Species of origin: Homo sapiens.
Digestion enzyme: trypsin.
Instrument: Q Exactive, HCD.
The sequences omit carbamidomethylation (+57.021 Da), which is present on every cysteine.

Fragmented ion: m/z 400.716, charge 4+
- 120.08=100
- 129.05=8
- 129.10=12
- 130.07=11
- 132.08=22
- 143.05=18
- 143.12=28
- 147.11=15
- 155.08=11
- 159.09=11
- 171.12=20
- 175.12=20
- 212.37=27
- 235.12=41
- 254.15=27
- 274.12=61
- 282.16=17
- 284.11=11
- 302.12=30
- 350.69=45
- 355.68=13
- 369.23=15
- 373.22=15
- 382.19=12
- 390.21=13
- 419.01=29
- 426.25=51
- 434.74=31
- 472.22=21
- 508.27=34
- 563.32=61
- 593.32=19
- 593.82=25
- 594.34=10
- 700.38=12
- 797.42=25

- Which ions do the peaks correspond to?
  imm. F at 120.08, y5 at 563.32, a2 at 274.12, y4 at 426.25, y6^2 at 350.69, int(PH) at 235.12, y9^2 at 508.27, y8^2 at 434.74, b2 at 302.12, int(LG-CO) at 143.12, y7 at 797.42, b4 at 472.22, int(LG) at 171.12, y1 at 175.12, y11^2 at 593.32, y5^2 at 282.16, y3 at 369.23, y6 at 700.38, imm. W at 159.09, int(GP) at 155.08, b2-H2O at 284.11

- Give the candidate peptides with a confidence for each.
  DWLGLFAPHHGPPR
Match confidence: high
Close rivals: none

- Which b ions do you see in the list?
  b2 and b4.

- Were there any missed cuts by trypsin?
  Missed sites: 0.

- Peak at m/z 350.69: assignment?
  Assignment for m/z 350.69: y6^2, i.e. the last 6 residues (HHGPPR), charge 2+.

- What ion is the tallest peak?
  Peak m/z 120.08 -> imm. F: the immonium ion of phenylalanine.